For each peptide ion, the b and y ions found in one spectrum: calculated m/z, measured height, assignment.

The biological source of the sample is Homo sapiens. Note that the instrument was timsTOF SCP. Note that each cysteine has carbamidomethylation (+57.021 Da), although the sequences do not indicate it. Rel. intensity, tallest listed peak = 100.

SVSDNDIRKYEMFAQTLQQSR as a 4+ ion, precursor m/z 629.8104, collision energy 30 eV
390.210 42 y3
518.268 100 y4
631.352 37 y5
731.321 49 b7
732.400 32 y6
828.888 31 b14^2+
860.458 36 y7
943.441 17 b16^2+

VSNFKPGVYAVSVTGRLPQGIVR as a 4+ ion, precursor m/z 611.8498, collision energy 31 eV
496.764 58 b9^2+
532.282 40 b10^2+
548.833 58 y10^2+
576.314 47 b5
625.332 48 b12^2+
641.883 80 y12^2+
691.417 100 y13^2+
726.936 79 y14^2+
829.457 70 b8
935.039 78 y18^2+
992.520 49 b9

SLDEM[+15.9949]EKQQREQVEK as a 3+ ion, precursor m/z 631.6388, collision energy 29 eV
316.150 59 b3
458.746 63 y7^2+
592.228 35 b5
632.325 53 y5
651.344 81 y10^2+
724.862 27 y11^2+
788.426 56 y6
789.383 100 y12^2+
846.896 75 y13^2+
873.902 72 b14^2+
903.439 51 y14^2+

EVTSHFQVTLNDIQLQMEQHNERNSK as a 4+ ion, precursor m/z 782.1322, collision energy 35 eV
415.196 100 b7^2+
504.289 47 y4
571.796 18 b10^2+
757.362 71 y12^2+
821.392 84 y13^2+
877.934 51 y14^2+
928.452 41 b8
935.447 91 y15^2+
1049.011 93 y17^2+